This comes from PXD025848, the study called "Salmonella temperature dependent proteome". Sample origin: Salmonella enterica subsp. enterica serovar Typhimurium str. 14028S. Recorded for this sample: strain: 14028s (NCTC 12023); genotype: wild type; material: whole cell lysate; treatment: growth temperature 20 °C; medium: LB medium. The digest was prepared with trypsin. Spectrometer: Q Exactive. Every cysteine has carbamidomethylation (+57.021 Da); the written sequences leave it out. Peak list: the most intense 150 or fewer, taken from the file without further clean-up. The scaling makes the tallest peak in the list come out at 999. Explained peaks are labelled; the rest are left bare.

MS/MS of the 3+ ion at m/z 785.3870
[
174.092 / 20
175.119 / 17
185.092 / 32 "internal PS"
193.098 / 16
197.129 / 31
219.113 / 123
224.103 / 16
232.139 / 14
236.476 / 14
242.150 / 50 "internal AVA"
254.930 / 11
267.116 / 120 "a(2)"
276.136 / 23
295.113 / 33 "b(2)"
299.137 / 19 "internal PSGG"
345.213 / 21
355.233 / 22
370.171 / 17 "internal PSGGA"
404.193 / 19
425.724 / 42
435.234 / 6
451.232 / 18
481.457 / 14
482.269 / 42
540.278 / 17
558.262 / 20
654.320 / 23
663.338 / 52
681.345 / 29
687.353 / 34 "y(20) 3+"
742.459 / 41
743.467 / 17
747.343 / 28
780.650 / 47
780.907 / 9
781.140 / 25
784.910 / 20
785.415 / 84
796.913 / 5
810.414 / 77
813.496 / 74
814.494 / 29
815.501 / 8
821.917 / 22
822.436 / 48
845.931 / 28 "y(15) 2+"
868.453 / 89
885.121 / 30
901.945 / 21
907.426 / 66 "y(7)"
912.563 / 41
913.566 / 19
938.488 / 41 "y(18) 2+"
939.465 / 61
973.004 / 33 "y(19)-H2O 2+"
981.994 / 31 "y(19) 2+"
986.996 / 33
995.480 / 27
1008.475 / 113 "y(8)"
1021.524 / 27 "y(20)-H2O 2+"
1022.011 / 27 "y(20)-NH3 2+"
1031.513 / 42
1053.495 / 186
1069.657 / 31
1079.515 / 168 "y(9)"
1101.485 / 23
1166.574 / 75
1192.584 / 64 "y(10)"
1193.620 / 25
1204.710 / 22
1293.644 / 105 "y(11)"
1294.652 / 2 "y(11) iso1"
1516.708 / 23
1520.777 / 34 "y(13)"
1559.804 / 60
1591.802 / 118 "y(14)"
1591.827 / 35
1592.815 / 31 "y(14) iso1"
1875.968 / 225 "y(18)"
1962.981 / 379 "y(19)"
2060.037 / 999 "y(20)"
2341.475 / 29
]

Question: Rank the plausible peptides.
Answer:
#1 YMPSGGAVANLTLATSESWRDK, 99%